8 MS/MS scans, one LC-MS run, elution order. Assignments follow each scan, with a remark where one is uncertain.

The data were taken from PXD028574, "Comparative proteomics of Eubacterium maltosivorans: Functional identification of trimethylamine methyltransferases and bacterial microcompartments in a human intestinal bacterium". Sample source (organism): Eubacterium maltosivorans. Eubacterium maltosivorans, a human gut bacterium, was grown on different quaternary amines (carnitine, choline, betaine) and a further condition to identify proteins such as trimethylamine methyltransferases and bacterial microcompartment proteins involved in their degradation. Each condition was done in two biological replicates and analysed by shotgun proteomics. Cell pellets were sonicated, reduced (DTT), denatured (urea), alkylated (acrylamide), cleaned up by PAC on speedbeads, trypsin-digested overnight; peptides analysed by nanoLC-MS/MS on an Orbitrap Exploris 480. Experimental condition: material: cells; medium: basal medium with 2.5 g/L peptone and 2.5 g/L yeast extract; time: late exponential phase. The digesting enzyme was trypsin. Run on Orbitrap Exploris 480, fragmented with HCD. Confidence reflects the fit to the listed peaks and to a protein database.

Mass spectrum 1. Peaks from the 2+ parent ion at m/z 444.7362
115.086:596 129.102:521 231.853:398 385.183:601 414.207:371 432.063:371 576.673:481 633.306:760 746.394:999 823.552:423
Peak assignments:
a2	115.09
y1-H2O	129.10
y5	633.31
y6	746.39
Match: AALEDELK, 0.75

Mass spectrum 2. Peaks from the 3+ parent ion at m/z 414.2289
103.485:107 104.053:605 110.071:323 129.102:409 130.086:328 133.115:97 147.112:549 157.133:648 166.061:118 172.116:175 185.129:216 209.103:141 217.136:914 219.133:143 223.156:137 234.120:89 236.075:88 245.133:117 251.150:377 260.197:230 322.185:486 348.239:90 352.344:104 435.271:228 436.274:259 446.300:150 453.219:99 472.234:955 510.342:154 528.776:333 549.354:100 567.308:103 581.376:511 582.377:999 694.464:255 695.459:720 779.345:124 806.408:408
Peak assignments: -
Match: not identified

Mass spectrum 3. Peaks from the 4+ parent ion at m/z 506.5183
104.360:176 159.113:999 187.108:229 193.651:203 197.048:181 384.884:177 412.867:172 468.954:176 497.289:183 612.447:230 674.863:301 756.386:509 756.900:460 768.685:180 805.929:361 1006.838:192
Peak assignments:
a2	159.11
b2	187.11
y11(2+)	674.86
y12(2+)	756.39
y13(2+)	805.93
Match: SVEPVYIRPSYAEEQKK, 0.90
Modified residues: none
Calculated monoisotopic mass: 2022.0422 Da
Share of listed intensity explained: 51%
Bonds covered: 4 of 16
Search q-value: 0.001
Taxon: Eubacterium maltosivorans
Stretches of unproven order: S1-V2, E3-P4, I7-K17

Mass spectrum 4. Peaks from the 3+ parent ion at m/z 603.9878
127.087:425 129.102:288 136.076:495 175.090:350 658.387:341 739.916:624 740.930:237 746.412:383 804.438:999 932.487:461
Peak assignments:
y1-H2O	129.10
imm Y	136.08
a2	175.09
y12(2+)	658.39
y13(2+)	739.92
y14(2+)	804.44
Match: AMEYLREQGLAATTKK, 0.60

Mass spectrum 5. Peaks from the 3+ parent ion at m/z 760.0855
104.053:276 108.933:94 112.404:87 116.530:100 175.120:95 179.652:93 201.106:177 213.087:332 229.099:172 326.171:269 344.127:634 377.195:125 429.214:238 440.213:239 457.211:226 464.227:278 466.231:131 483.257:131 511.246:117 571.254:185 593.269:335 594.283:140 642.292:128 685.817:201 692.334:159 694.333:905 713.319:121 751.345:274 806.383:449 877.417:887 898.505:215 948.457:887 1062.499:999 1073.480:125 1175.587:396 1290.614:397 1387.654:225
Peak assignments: -
Match: unassigned
Several fragments fit a peptide of similar m/z: MPDLNAANVESAMR, charge 2, m/z 759.86; its peaks: y1 175.12, b2 229.10, b3 344.13, y3 377.20, b4 457.21, y4 464.23, b5 571.25, y5 593.27, b6 642.29, y7 806.38, y8 877.42, y9 948.46, y10 1062.50, y11 1175.59, y12 1290.61

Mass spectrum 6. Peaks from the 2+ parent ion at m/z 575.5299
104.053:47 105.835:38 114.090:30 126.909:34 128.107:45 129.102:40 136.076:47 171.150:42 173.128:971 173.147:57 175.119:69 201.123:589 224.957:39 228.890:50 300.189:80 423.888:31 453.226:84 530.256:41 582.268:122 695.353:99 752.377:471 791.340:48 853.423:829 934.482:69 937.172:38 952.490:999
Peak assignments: -
Match: unidentified

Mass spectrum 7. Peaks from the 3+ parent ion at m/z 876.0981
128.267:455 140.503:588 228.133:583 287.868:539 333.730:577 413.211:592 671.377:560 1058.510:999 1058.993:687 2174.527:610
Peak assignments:
b2	228.13
b4	413.21
y6	671.38
Match: NLNAVPMGFVEISHTDETPALENK, 0.60

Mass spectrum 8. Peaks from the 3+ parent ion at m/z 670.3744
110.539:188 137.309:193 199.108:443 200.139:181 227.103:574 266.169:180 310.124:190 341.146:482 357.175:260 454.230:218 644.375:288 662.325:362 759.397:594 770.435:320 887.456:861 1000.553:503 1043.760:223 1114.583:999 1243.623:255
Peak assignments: -
Match: none found